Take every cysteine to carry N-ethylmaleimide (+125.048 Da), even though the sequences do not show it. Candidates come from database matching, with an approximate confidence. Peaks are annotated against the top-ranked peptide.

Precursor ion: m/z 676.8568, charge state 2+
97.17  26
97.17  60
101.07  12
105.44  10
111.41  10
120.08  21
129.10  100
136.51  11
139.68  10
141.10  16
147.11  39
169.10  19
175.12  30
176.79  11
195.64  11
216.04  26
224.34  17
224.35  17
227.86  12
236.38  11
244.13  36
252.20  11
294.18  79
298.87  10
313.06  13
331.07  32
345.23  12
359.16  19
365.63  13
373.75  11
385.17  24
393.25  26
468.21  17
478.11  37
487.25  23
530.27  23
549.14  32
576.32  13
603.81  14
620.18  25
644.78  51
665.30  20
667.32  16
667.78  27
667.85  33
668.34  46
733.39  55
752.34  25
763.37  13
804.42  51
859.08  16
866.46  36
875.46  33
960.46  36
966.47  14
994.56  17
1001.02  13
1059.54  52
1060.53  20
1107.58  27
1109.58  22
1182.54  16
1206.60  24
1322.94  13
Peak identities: 147.11 is y1 +K, 294.18 is y2 +F, 393.25 is y3 +V, 866.46 is y8, 994.56 is y9 +K, 1109.58 is y10 +D, 244.13 is b2 +KD, 359.16 is b3 +D, 487.25 is b4 +K, 960.46 is b9, 1059.54 is b10 +V, 530.27 is b10++, 1206.60 is b11 +F, 603.81 is b11++, 129.10 is y1-H2O, 667.85 is p-H2O++, 668.34 is p-NH3++, 120.08 is F immonium
Call: KDDKSESAVVFK 99%
Mass error: +0.5 ppm | Cleavages seen: 6 of 11 | Protein's organism: Drosophila melanogaster | Residues whose order the peaks leave open: K1-D2, S5-V9

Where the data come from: Organism: Drosophila melanogaster. Sample conditions: strain: S2R+; material: cells; genotype: control knockdown (lacZ dsRNA). The digesting enzyme was trypsin. Peptides were fragmented with HCD and the spectra were recorded on Q Exactive Plus.